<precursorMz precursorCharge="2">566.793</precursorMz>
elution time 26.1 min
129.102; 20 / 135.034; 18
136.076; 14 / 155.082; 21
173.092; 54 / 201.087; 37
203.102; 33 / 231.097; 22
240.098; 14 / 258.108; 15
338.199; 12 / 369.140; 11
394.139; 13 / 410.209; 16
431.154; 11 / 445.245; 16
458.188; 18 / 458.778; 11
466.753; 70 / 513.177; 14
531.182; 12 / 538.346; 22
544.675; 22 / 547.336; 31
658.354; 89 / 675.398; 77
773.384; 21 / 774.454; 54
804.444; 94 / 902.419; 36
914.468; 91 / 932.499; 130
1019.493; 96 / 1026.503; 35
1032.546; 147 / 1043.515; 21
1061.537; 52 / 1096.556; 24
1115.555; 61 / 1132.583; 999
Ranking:
* AEQEQMRKI (95%)
Explained intensity: 62% | Bond coverage: 5 of 8 | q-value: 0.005 | Organism: Homo sapiens | Order not shown by the fragments: M6-I9
Fragment ions: a2+ at 173.092, b2+ at 201.087, y5++ at 338.199, b4+ at 458.188, y7++ at 466.753, y4+ at 547.336, y5+ at 675.398, y6+ at 804.444, y7+ at 932.499, y8+ at 1061.537, precursor+ at 1132.583

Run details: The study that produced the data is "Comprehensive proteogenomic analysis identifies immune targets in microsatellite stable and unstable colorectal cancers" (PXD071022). Sample species: Homo sapiens. Sample conditions: material: primary tumor tissue (large intestine); clinical group: mucinous adenocarcinoma; extract: HLA class I peptides (W6/32 immunoprecipitation). Protease treatment was omitted before the peptides were measured. Spectra were acquired on Orbitrap Ascend.